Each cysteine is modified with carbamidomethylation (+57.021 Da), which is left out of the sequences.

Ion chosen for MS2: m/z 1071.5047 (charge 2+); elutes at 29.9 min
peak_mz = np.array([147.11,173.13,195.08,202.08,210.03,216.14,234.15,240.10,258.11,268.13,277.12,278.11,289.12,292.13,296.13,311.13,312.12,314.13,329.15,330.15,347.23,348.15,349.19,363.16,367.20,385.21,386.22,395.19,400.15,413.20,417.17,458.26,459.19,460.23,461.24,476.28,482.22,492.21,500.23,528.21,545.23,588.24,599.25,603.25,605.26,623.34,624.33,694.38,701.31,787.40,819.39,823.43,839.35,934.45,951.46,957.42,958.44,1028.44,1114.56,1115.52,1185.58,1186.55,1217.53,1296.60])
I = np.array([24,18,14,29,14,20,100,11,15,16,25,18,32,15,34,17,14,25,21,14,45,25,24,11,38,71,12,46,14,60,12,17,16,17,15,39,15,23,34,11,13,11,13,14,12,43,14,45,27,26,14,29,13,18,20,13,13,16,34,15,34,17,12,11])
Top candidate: [Gln->pyro-Glu]-QTTVSNSQQAYQEAFEISK
ID confidence: 99%
Modifications: cyclisation to pyroglutamate on the N-terminus; Matched intensity: 73%; Protein: 14-3-3 protein beta/alpha (Ywhab, Q9CQV8); Protein positions: 141-159; Organism: Mus musculus; Precursor neutral mass: 2140.995 Da; Order not shown by the fragments: Q1-T3, N6-S7
Assignments: 147.11 y_1, 195.08 b_2-H2O, 202.08 SN internal, 216.14 y_2-H2O, 234.15 y_2, 240.10 QE-H2O internal, 258.11 QE internal, 277.12 FE internal, 289.12 SNS internal, 292.13 YQ internal, 296.13 b_3-H2O, 311.13 QEA-H2O internal, 314.13 b_3, 329.15 QEA internal, 330.15 EAF-H2O internal, 347.23 y_3, 348.15 EAF internal, 363.16 QAY internal, 385.21 a_4, 395.19 b_4-H2O, 413.20 b_4, 417.17 SNSQ internal, 458.26 y_4-H2O, 461.24 AFEI internal, 476.28 y_4, 482.22 b_5-H2O, 500.23 b_5, 623.34 y_5, 694.38 y_6, 701.31 b_7, 823.43 y_7, 934.45 y_8-NH3, 951.46 y_8, 957.42 b_9, 958.44 b_9 isotope, 1028.44 b_10, 1114.56 y_9, 1185.58 y_10, 1296.60 y_11-NH3

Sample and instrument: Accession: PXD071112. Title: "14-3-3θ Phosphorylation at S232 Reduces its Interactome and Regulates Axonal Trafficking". The sample was obtained from Mus musculus. Conditions of this sample: material: cerebral cortex; genotype: Cre control; sex: male; time: 3 months of age; extract: anti-14-3-3θ immunoprecipitation. Digest: trypsin. How were the spectra acquired? On LTQ Orbitrap Velos, using HCD.